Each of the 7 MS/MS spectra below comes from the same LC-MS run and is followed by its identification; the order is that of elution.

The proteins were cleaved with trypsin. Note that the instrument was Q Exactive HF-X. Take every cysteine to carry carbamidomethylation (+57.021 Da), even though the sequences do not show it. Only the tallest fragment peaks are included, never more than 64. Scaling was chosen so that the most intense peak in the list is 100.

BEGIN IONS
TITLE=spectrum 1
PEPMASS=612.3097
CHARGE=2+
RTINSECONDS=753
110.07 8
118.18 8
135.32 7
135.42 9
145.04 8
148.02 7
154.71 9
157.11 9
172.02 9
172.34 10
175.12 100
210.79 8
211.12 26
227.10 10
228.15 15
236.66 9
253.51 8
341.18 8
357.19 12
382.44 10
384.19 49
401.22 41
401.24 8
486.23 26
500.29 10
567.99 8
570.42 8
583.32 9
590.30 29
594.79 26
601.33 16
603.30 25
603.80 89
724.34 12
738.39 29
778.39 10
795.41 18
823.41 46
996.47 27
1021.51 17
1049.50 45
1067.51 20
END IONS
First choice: AREEHTVPER
Reliability: 0.99
Cleavages seen: 7 of 9 | Neutral mass: 1222.605 Da
Peak identities: imm. H = 110.07; y1-H2O = 157.11; y1 = 175.12; b2-NH3 = 211.12; int(PE) = 227.10; b2 = 228.15; b3 = 357.19; y3-NH3 = 384.19; y3 = 401.22; b4 = 486.23; y4 = 500.29; y5-H2O = 583.32; y5 = 601.33; precursor-H2O^2+ = 603.30; precursor-NH3^2+ = 603.80; b6 = 724.34; y6 = 738.39; a7 = 795.41; b7 = 823.41; y8 = 996.47; a9 = 1021.51; b9 = 1049.50

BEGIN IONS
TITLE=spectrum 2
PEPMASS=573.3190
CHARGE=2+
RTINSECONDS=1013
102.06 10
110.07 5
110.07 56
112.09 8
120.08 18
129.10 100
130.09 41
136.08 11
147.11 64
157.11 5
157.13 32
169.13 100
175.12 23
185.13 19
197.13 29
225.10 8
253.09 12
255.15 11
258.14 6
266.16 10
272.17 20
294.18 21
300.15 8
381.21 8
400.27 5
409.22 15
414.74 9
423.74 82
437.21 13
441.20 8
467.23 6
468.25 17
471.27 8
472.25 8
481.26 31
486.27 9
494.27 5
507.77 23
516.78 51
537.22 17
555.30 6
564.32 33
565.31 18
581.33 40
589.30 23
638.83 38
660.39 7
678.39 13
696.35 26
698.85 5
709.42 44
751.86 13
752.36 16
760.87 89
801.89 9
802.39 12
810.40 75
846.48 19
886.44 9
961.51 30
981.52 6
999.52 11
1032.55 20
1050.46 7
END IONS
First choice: IADHKLSSFK
Reliability: 0.99
Cleavages seen: 9 of 9 | Neutral mass: 1144.623 Da
Peak identities: imm. H = 110.07; imm. F = 120.08; y1-H2O = 129.10; y1-NH3 = 130.09; y1 = 147.11; a2 = 157.13; b2 = 185.13; int(DH-CO) = 225.10; int(DH) = 253.09; int(HK) = 266.16; y2 = 294.18; b3 = 300.15; y3 = 381.21; a4 = 409.22; y7-H2O^2+ = 414.74; y7^2+ = 423.74; b4 = 437.21; y4 = 468.25; y8-H2O^2+ = 472.25; y8^2+ = 481.26; int(DHKL) = 494.27; y9-H2O^2+ = 507.77; y9^2+ = 516.78; precursor-H2O^2+ = 564.32; b5 = 565.31; y5 = 581.33; b6-H2O = 660.39; b6 = 678.39; y6 = 709.42; y7 = 846.48; y8 = 961.51; b9-H2O = 981.52; b9 = 999.52; y9 = 1032.55

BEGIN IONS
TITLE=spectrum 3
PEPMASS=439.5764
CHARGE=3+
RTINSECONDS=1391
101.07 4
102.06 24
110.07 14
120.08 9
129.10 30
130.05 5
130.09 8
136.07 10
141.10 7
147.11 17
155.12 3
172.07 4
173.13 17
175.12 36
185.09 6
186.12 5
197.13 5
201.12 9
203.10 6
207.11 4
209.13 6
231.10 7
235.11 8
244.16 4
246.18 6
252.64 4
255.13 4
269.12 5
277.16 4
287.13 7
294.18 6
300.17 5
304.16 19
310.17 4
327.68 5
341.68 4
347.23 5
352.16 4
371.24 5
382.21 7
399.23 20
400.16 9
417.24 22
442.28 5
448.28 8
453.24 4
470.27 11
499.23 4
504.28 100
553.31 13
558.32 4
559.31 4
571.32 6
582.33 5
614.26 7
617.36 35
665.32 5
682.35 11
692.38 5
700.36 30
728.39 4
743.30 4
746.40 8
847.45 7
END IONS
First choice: KGNVATEISIER
Reliability: 0.99
Cleavages seen: 10 of 11 | Neutral mass: 1315.707 Da
Peak identities: imm. E = 102.06; int(GN) = 172.07; int(IS-CO) = 173.13; y1 = 175.12; b2 = 186.12; int(IS) = 201.12; int(TE-CO) = 203.10; y3^2+ = 209.13; int(TE) = 231.10; y4^2+ = 252.64; b6-H2O^2+ = 277.16; y2-NH3 = 287.13; b3 = 300.17; y2 = 304.16; b7-H2O^2+ = 341.68; a4 = 371.24; b4-NH3 = 382.21; b4 = 399.23; y3 = 417.24; a5 = 442.28; b5-NH3 = 453.24; b5 = 470.27; y4 = 504.28; b6-H2O = 553.31; b6 = 571.32; y5 = 617.36; b7-H2O = 682.35; b7 = 700.36; y6-H2O = 728.39; y6 = 746.40; y7 = 847.45
Looks chimeric with: DFHVDEQTTVK [z=3] - y1 = 147.11; y2 = 246.18; y3 = 347.23; b3 = 400.16; y4 = 448.28; b4 = 499.23; b5 = 614.26; b6 = 743.30

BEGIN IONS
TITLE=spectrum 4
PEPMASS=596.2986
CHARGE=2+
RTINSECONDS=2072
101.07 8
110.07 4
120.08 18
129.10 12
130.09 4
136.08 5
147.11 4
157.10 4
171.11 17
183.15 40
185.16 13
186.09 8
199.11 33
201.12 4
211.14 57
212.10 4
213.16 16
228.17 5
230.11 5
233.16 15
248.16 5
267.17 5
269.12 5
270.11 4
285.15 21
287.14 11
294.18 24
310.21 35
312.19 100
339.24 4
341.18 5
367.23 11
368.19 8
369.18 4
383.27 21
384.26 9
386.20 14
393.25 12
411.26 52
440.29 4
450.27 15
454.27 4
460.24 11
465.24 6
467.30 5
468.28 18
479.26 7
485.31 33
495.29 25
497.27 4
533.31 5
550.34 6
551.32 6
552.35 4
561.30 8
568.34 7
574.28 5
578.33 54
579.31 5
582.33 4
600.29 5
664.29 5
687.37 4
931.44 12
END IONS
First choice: LFDEINPDTK
Reliability: 0.90
Cleavages seen: 6 of 9 | Neutral mass: 1190.583 Da
Peak identities: imm. F = 120.08; y1-H2O = 129.10; y1-NH3 = 130.09; y1 = 147.11; a2 = 233.16; y2 = 248.16; y4 = 460.24; y5 = 574.28; y6 = 687.37; y8 = 931.44

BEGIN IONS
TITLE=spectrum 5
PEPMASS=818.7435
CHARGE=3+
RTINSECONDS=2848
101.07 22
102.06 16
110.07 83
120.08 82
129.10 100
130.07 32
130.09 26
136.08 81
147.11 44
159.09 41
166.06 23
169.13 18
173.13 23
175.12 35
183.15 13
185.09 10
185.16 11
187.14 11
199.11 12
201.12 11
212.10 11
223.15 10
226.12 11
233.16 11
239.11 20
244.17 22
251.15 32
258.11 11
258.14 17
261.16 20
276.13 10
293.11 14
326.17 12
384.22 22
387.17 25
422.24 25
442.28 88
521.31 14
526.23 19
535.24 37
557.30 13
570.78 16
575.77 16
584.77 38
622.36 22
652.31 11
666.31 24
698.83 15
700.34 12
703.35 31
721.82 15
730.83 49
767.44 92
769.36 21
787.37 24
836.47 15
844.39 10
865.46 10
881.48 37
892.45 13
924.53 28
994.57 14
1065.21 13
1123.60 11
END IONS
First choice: EGALHREEM[Oxidation]VYELNPLDPLGR
Reliability: 0.99
Cleavages seen: 10 of 20 | Neutral mass: 2453.209 Da
Peak identities: a1 = 102.06; imm. H = 110.07; imm. Y = 136.08; y1 = 175.12; int(NP) = 212.10; int(LH-CO) = 223.15; int(LH) = 251.15; b3 = 258.11; int(YE) = 293.11; int(PLD) = 326.17; y7^2+ = 384.22; y4 = 442.28; b9-H2O^2+ = 526.23; b9^2+ = 535.24; y5 = 557.30; b10-H2O^2+ = 575.77; b10^2+ = 584.77; b11^2+ = 666.31; b12-H2O^2+ = 721.82; b12^2+ = 730.83; y7 = 767.44; b13^2+ = 787.37; b14^2+ = 844.39; y8 = 881.48; y9 = 994.57; y10 = 1123.60

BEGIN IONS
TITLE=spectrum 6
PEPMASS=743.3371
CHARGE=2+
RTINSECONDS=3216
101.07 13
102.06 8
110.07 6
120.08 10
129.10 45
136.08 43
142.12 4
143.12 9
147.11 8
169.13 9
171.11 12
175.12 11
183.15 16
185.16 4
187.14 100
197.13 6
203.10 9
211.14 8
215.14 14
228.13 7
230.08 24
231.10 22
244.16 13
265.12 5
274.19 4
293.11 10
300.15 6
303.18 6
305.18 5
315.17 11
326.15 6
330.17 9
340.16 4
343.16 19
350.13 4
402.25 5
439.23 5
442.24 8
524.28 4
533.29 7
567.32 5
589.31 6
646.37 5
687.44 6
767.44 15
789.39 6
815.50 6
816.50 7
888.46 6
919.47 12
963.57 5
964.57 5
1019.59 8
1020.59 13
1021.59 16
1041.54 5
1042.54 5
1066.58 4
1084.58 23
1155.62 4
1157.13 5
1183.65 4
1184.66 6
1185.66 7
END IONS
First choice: [Gln->pyro-Glu]-QYYEGSEIMVAGR
Reliability: 0.90
Cleavages seen: 6 of 12 | Neutral mass: 1484.660 Da
Peak identities: imm. Q = 101.07; imm. E = 102.06; imm. Y = 136.08; y1 = 175.12; y3 = 303.18; y4 = 402.25; y5 = 533.29; y6 = 646.37; y9 = 919.47

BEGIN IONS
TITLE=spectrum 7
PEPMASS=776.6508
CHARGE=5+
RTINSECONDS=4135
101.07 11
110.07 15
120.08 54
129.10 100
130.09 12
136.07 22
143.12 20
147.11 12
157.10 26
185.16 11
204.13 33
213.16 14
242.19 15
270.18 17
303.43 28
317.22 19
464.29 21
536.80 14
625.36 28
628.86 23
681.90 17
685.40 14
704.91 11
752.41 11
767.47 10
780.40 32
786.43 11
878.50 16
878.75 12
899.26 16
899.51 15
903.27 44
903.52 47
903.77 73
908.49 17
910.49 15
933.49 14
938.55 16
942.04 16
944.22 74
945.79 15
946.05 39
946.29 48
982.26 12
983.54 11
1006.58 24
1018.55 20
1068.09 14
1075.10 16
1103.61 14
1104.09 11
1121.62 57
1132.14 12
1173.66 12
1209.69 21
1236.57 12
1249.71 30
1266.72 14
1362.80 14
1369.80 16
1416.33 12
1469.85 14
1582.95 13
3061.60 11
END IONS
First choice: VGITSINNHIPLSFNRPFLIAIVLKDTQSIIFLGK
Reliability: 0.90
Cleavages seen: 12 of 34 | Neutral mass: 3878.218 Da
Peak identities: imm. Q = 101.07; imm. H = 110.07; imm. F = 120.08; a2 = 129.10; y1-NH3 = 130.09; y1 = 147.11; b2 = 157.10; int(IV-CO) = 185.16; y2 = 204.13; int(IV) = 213.16; a3 = 242.19; b3 = 270.18; y3 = 317.22; y4 = 464.29; y11^2+ = 625.36; y12^2+ = 681.90; y25^3+ = 944.22; y9 = 1006.58; y10-H2O = 1103.61; y10 = 1121.62; b22^2+ = 1209.69; y11 = 1249.71; y12 = 1362.80